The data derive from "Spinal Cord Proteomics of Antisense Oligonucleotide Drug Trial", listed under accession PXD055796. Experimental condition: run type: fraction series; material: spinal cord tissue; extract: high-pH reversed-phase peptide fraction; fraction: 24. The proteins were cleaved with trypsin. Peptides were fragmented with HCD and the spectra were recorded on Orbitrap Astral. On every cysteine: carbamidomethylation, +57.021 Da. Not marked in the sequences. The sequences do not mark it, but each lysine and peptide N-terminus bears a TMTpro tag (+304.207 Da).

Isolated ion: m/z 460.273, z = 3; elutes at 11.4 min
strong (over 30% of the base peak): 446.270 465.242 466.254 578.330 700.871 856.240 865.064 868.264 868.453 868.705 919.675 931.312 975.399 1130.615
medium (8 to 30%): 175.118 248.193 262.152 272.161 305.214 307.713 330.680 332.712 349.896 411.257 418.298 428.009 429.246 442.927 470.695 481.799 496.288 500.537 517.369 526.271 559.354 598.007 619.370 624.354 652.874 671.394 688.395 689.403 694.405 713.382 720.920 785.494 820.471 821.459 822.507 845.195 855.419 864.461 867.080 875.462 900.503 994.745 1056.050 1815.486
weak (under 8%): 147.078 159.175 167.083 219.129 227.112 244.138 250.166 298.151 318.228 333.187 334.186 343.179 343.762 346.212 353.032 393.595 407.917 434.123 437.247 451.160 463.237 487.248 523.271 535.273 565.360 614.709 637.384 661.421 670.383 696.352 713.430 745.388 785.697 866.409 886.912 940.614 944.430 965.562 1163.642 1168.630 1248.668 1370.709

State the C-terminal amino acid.
Residue: arginine (R).

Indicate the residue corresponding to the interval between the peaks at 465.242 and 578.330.
Observed difference: 113.088. Matching residue: leucine or isoleucine (L/I). Residue mass: 113.084.

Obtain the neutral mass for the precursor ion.
Using (m/z − 1.00728) × 3, the mass is 1377.797 Da.

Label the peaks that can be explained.
y1+ = 175.12 | y2+ = 262.15 | y3+ = 333.19 | y4+ = 446.27 | y5+ = 559.35 | y6+ = 688.40 | b1+ = 465.24 | b2+ = 578.33 | y2-H2O+ = 244.14 | y4-NH3+ = 429.25 | y6-H2O+ = 670.38 | a1+ = 437.25 | cleaved tag = 305.21

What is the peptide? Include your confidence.
CLIEILASR
Match confidence: 0.99
Also possible: n/a